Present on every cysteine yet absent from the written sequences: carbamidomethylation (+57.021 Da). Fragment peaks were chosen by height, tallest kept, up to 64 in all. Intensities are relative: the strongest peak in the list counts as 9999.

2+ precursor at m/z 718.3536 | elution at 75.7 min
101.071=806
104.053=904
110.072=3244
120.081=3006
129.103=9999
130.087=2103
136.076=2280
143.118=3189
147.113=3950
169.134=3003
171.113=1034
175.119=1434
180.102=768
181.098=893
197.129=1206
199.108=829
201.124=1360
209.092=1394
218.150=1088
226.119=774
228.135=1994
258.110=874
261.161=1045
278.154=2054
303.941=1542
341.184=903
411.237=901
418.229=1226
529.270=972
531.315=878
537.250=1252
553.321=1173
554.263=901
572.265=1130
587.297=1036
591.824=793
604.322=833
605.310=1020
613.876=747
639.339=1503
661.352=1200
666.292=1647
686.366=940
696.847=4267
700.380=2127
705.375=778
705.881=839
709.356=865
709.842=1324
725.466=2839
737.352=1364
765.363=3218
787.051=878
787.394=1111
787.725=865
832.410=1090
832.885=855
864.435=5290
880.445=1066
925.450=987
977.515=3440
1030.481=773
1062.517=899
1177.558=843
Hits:
1. [Carbamyl]-DGDKLVVECVMK [likely, 80%]
2. DGDK[Carbamyl]LVVECVMK [unlikely, 5%]
Source protein: Fatty acid-binding protein, adipocyte (Fabp4, P04117) | Protein positions: 110-121 | Neutral mass: 1434.693 Da
Peak assignments, taking the likeliest candidate:
104.053: immonium M
129.103: y1-H2O+
130.087: y1-NH3+
147.113: y1+
278.154: y2+
537.250: y4+
554.263: b5-H2O+
572.265: b5+
639.339: y11++
666.292: y5+
709.356: p-H2O++
709.842: p-NH3++
765.363: y6+
864.435: y7+
977.515: y8+

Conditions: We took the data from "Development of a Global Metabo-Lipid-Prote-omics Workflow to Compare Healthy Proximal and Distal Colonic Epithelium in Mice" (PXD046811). The sample was sourced from Mus musculus. The sample: genotype: wild type; health: healthy. Protease for the digest: trypsin. The mass spectrometer used was Q Exactive HF-X, with HCD as the fragmentation method.